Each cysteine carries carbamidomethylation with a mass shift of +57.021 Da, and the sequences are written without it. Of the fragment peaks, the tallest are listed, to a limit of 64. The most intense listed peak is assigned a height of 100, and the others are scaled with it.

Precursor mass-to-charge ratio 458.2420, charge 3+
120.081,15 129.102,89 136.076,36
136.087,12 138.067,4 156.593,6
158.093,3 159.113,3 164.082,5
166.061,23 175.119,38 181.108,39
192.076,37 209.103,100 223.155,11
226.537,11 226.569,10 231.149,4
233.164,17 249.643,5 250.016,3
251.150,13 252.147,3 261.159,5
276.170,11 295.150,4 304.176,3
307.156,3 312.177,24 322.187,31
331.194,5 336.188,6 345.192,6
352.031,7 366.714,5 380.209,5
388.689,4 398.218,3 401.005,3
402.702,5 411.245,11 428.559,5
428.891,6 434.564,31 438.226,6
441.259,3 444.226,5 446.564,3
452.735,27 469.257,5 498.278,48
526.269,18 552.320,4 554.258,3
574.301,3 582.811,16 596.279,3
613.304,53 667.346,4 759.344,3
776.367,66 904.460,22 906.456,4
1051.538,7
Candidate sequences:
1. AHLFKYDSVHR (very high)
Modifications: none | Elemental formula: C63H93N19O16 | Theoretical neutral mass: 1371.7048 Da | Backbone bonds with an ion: 10 of 10 | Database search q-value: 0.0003 | Protein: Glyceraldehyde-3-phosphate dehydrogenase (gap, A0ABX5QUE6) | Location: 41-51 | Precursor neutral mass: 1371.704 Da | Specificity: one end was not made by the enzyme
Fragment ions:
| m/z | ion |
|---|---|
| 175.119 | y1 |
| 312.177 | y2 |
| 156.593 | y2++ |
| 411.245 | y3 |
| 498.278 | y4 |
| 249.643 | y4++ |
| 613.304 | y5 |
| 307.156 | y5++ |
| 776.367 | y6 |
| 388.689 | y6++ |
| 904.460 | y7 |
| 452.735 | y7++ |
| 1051.538 | y8 |
| 526.269 | y8++ |
| 582.811 | y9++ |
| 434.564 | y10+++ |
| 209.103 | b2 |
| 322.187 | b3 |
| 469.257 | b4 |
| 438.226 | b7++ |
| 158.093 | y1-NH3 |
| 295.150 | y2-NH3 |
| 596.279 | y5-NH3 |
| 759.344 | y6-NH3 |
| 444.226 | y7-NH3++ |
| 574.301 | y9-NH3++ |
| 304.176 | b3-H2O |
| 181.108 | a2 |
| 441.259 | a4 |
| 223.155 | HL-CO internal |
| 233.164 | LF-CO internal |
| 251.150 | HL internal |
| 261.159 | LF internal |
| 276.170 | FK internal |
| 398.218 | HLF internal |
| 552.320 | LFKY internal |
| 554.258 | FKYD internal |
| 120.081 | Imm-F |
| 136.076 | Imm-Y |

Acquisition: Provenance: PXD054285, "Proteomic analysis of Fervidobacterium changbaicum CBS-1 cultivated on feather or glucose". The sample comes from Fervidobacterium changbaicum. Experimental condition: strain: CBS-1; genome: CP026721. The digest was prepared with trypsin. Measured on Orbitrap Exploris 480.